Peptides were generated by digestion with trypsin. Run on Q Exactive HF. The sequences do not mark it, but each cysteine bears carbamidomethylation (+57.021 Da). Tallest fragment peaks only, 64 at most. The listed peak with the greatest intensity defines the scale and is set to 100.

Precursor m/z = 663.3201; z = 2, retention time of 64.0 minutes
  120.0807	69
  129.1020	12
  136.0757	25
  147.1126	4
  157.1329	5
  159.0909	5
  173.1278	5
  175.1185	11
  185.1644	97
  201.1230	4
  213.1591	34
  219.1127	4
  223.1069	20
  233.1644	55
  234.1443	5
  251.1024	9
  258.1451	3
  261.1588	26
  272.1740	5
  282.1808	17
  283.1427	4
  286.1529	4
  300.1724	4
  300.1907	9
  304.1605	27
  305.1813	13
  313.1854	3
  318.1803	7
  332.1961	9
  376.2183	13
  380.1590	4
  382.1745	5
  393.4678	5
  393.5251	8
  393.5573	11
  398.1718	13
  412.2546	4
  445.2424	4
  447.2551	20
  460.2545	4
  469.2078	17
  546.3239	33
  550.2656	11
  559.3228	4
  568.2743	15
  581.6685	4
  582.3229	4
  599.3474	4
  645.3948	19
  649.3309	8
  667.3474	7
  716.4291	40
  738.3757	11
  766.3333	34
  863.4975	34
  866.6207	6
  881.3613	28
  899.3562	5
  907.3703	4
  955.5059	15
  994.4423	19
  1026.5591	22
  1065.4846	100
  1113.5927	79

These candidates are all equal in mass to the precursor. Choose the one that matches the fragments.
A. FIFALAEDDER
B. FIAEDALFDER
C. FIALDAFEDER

FIALDAFEDER, choice C. b and y ions that find a matching peak: 4 for A, 6 for B and 8 for C.

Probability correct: 99%
Interpreted peaks: {"120.08": "F immonium", "175.12": "y(1)", "233.16": "a(2)", "261.16": "b(2)", "286.15": "y(2)-H2O", "304.16": "y(2)", "332.20": "b(3)", "766.33": "y(6)", "881.36": "y(7)", "994.44": "y(8)", "1065.48": "y(9)"}
Probably mixed in: VISYFAVVAAASK/2 at m/z 663.38, with y(1) 147.11, b(2) 213.16, y(2) 234.14, b(3) 300.19, y(3) 305.18, y(4) 376.22, y(5) 447.26, y(6) 546.32, y(7) 645.39, y(8) 716.43, y(9) 863.50, y(10) 1026.56, y(11) 1113.59